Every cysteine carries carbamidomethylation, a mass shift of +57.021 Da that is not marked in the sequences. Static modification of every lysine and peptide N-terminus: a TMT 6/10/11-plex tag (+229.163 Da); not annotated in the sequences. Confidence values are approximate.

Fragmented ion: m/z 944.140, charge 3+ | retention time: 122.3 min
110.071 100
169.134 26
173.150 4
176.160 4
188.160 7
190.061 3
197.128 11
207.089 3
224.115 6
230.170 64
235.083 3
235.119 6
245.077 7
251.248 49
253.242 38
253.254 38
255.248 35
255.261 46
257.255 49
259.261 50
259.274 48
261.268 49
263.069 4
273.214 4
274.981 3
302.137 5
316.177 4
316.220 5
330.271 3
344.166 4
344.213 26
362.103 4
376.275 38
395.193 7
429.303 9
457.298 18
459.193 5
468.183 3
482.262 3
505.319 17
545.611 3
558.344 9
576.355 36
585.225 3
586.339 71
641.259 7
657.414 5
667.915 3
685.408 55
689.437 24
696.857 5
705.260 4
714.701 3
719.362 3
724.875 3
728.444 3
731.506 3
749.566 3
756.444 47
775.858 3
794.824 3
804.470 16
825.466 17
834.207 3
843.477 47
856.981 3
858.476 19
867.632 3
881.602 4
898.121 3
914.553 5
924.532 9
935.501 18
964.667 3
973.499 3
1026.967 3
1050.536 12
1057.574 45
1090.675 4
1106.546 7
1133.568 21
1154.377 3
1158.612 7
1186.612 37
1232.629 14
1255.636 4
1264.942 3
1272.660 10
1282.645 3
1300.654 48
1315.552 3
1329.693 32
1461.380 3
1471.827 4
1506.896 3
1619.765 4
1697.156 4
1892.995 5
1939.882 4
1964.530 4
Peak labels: 110.071 immonium H, 169.134 int. PV-CO, 197.128 int. PV, 230.170 tag ion, 235.119 int. HP, 245.077 int. DE, 263.069 int. M[+15.9949]D, 302.137 int. SVD, 316.220 a1, 344.166 int. PVM[+15.9949], 344.213 b1, 362.103 int. DMD, 376.275 y1, 429.303 a2, 457.298 b2, 459.193 int. PVM[+15.9949]D, 505.319 y2, 558.344 a3, 576.355 y3, 586.339 b3, 657.414 a4, 685.408 b4, 689.437 y4, 705.260 int. PVM[+15.9949]DMD, 719.362 b11^2+, 756.444 b5, 804.470 y5, 825.466 b6-H2O, 843.477 b6, 924.532 b7-H2O, 935.501 y6, 1050.536 y7, 1057.574 b8, 1133.568 y8-CH4SO, 1186.612 b9, 1272.660 a10, 1282.645 b10-H2O, 1300.654 b10, 1329.693 y10-CH4SO
Best match: NLEVASVDENHPVM[+15.9949]DMDLAEK, very high, 99%
Modified residues: oxidation on M14; Formula: C114[13C]8H198N28[15N]2O42S2; Calculated monoisotopic mass: 2829.3930 Da; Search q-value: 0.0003; Measured neutral mass: 2829.398 Da

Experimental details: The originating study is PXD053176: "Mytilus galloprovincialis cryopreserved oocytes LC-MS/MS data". The sample analysed here came from Mytilus galloprovincialis. Conditions of this sample: material: oocytes; multiplexed conditions: seawater control, DMSO 1.5 M, ethylene glycol 1.5 M, each cryoprotectant with flash freezing or monitored slow freezing; fraction: 3. Protein digestion was performed with trypsin. What were the spectra measured on? LTQ Orbitrap Elite.